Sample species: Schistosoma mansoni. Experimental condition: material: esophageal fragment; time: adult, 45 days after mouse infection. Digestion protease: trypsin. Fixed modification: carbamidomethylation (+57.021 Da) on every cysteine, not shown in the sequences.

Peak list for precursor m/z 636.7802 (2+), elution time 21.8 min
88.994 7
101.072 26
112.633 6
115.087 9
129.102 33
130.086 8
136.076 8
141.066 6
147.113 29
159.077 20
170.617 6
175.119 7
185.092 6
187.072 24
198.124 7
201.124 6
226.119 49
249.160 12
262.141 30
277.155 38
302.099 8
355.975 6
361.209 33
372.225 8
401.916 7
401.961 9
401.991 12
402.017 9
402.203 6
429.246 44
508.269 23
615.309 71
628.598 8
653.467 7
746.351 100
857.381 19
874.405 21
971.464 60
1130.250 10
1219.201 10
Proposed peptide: ADDPQMGEGPQK, 99%
PTMs: none | Monoisotopic mass: 1271.5452 Da | Explained intensity: 65% | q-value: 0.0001 | Neutral mass: 1271.546 Da | Stretches of unproven order: A1-D2, G7-E8, P10-Q11
Labelled peaks: 147.113 [y1], 372.225 [y3], 429.246 [y4], 615.309 [y6], 746.351 [y7], 874.405 [y8], 971.464 [y9], 187.072 [b2], 302.099 [b3], 129.102 [y1-H2O], 130.086 [y1-NH3], 857.381 [y8-NH3], 159.077 [a2], 198.124 [internal PQ-CO], 226.119 [internal PQ], 101.072 [imm(Q)]